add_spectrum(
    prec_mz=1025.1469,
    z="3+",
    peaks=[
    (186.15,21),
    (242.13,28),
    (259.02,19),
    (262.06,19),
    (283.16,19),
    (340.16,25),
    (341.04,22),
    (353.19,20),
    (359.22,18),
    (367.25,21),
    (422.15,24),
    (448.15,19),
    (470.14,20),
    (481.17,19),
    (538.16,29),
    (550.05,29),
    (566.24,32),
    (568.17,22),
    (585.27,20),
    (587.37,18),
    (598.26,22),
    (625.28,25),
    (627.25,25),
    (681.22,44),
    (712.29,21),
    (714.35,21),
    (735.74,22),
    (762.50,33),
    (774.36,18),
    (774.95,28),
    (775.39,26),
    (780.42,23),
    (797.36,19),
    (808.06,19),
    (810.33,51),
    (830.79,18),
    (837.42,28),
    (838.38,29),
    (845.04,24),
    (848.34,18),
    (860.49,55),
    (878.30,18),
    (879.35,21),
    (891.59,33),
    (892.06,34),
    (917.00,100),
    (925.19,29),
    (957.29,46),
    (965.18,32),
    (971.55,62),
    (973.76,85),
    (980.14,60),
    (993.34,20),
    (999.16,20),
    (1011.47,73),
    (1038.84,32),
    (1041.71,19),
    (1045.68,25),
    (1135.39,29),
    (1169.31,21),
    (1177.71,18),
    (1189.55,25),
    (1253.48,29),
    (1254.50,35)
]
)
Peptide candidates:
1) LQETEQLLEESQSQLGEM[Oxidation]M[Oxidation]GVLEEYK [tentative]
Observed mass: 3072.419 Da
Explained peaks: [(681.22, "y5"), (566.24, "y9(2+)"), (1253.48, "b22(2+)"), (837.42, "y7"), (242.13, "b2"), (1045.68, "b18(2+)"), (780.42, "y6"), (568.17, "y4"), (712.29, "b6-NH3"), (353.19, "b3-H2O")]

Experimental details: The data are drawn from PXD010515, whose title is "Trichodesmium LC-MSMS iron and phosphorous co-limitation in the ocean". The origin of the sample is Trichodesmium erythraeum IMS101. Recorded for this sample: strain: IMS101. Protein digestion was performed with trypsin. Spectra from Orbitrap Fusion. Expect fragment mass errors of up to 0.5 m/z.